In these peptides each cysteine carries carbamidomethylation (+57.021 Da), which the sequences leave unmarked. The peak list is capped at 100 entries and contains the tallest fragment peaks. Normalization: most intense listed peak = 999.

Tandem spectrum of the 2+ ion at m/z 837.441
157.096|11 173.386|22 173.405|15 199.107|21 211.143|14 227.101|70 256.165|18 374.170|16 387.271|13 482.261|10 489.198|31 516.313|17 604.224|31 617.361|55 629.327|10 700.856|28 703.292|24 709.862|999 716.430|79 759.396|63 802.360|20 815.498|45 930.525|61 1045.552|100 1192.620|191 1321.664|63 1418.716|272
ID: VGVPEFDDVVTEVLR (0.99)
PTMs: none
Intensity explained: 97%
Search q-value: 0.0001
Protein: Glutamyl-tRNA(Gln) amidotransferase subunit A (gatA2, A0A0D8FT49)
Organism: Ferrimicrobium acidiphilum
Observed mass: 1672.867 Da
Annotation:
ion	m/z
y3+	387.27
y4+	516.31
y5+	617.36
y6+	716.43
y7+	815.50
y8+	930.53
y9+	1045.55
y10+	1192.62
y11+	1321.66
y12+	1418.72
y12++	709.86
y13++	759.40
b2+	157.10
b3+	256.17
b5+	482.26
b6+	629.33
y12-H2O++	700.86
internal PE-CO	199.11
internal PE	227.10
internal PEF	374.17
internal PEFD	489.20
internal PEFDD	604.22
internal PEFDDV	703.29

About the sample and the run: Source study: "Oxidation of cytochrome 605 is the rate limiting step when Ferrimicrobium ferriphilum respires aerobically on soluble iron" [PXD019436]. The biological source of the sample is Ferrimicrobium acidiphilum DSM 19497. The sample: run type: fraction series; strain: DSM 19497; material: cells; fraction: basic reverse phase fraction 10. Protein cleavage by trypsin. Instrument used: Orbitrap Fusion. Fragmentation used: HCD.